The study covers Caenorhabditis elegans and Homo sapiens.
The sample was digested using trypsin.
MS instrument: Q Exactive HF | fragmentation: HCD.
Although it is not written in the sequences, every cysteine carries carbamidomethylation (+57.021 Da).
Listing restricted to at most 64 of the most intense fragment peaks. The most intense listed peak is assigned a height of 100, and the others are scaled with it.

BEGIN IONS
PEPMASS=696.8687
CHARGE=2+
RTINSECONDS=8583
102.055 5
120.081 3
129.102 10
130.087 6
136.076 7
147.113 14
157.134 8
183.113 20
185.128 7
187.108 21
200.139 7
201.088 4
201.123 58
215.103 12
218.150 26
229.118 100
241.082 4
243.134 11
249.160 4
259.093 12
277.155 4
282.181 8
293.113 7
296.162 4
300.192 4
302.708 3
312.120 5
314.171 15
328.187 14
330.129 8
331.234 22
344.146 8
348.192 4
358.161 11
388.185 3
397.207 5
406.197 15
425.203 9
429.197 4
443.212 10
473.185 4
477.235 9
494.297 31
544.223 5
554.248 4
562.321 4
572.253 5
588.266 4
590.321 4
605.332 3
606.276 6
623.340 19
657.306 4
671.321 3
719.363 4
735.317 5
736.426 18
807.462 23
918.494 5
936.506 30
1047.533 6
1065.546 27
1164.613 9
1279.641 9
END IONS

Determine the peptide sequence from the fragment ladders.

Given a precursor m/z of 696.8687 and a charge of 2+, the neutral mass equals 1391.723 Da.

Here is the y series, read from the C-terminus and starting from water plus a proton (19.018):
y1 147.113: +128.095 = K
y2 218.150: +71.037 = A
y3 331.234: +113.084 = L/I
y4 494.297: +163.063 = Y
y5 623.340: +129.043 = E
y6 736.426: +113.086 = L/I
y7 807.462: +71.036 = A
y8 936.506: +129.044 = E
y9 1065.546: +129.040 = E
y10 1164.613: +99.067 = V
y11 1279.641: +115.028 = D
Spacing between the final y ion and MH+: 113.09 = L/I

In the b series, reading runs from the N-terminus and begins at a proton (1.007):
b2 229.118: +228.111 = maybe D + L/I, or E + V, or M + P; order not shown
b3 328.187: +99.069 = V
b ion 657.306: +329.119 = a stretch that the mass alone does not identify

The peptide assignment is LDVEEALEYLAK, for which the calculated mass is 1391.718 Da. These steps cannot tell L from I.

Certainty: 0.99
Explained peaks:
102.055 imm(E)
129.102 y1-H2O
130.087 y1-NH3
136.076 imm(Y)
147.113 y1
157.134 int AL-CO
185.128 int AL
187.108 int DV-CO
200.139 y2-H2O
201.088 int EA
201.123 a2
215.103 int DV
218.150 y2
229.118 b2
241.082 int EE-H2O
243.134 int LE
249.160 int YL-CO
259.093 int EE
277.155 int YL
293.113 int EY
296.162 int EAL-H2O
300.192 a3
312.120 int EEA-H2O
314.171 int EAL
328.187 b3
330.129 int EEA
331.234 y3
344.146 int DVE
348.192 int YLA
358.161 int VEE
388.185 int LEY-H2O
406.197 int LEY
429.197 int VEEA
443.212 int EEAL
473.185 int DVEE
477.235 int ALEY
494.297 y4
605.332 y5-H2O
623.340 y5
657.306 b6
736.426 y6
807.462 y7
918.494 y8-H2O
936.506 y8
1047.533 y9-H2O
1065.546 y9
1164.613 y10
1279.641 y11